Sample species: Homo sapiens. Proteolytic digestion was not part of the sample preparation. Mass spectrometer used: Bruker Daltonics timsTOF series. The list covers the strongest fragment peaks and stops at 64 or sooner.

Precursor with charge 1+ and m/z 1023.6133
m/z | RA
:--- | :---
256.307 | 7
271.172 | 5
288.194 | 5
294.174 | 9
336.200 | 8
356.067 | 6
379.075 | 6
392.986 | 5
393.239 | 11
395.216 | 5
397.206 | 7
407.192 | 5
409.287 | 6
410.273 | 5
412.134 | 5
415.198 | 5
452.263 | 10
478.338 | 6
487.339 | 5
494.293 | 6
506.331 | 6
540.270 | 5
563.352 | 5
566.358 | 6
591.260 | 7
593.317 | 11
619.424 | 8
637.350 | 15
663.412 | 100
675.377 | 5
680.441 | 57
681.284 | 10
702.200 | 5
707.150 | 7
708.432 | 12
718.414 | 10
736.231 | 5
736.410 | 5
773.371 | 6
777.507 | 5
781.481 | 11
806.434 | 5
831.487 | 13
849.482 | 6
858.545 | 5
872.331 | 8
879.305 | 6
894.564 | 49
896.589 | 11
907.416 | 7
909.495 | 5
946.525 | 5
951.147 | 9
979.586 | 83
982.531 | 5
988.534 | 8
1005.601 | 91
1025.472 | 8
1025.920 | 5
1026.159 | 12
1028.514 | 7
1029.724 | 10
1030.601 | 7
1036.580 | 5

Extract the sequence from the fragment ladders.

Taking the precursor at m/z 1023.6133 with its charge of 1+, we get a neutral mass of 1022.606 Da.

The y ladder begins at 19.018 (water plus a proton) and is read from the C-terminus:
y2 288.194: +269.176 = tentatively L/I + R, order unknown
y? 680.441: +392.247 = an open gap
y? 781.481: +101.040 = T
y? 894.564: +113.083 = L/I
Step from the last y ion to MH+: 129.05 = E

The b series goes from the N-terminus, and its starting value is a proton (1.007):
b? 637.350: +636.343 = an open gap
b? 736.410: +99.060 = V
b? 849.482: +113.072 = L/I
Subtracting water and the last b ion from MH+: 156.12 = R

Across the two ladders, b 637.350 to the complement of y 680.441: 293.17 = tentatively H + R, order unknown

What the steps support is ELT[293.17]VLR; they leave the rest open. L stands for leucine or isoleucine, which have the same mass.

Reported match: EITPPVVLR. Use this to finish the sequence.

PPV accounts for the 293.17 gap (calc. 293.174).
Whole peptide: calculated 1022.612 Da, measured 1022.606.

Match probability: 0.99
Fragment annotation: 288.194 -> y2 | 294.174 -> PPV internal | 393.239 -> PPVV internal | 506.331 -> PPVVL internal | 566.358 -> y5-NH3 | 637.350 -> b6 | 663.412 -> y6-NH3 | 680.441 -> y6 | 718.414 -> b7-H2O | 736.410 -> b7 | 781.481 -> y7 | 831.487 -> b8-H2O | 849.482 -> b8 | 894.564 -> y8 | 1005.601 -> p-H2O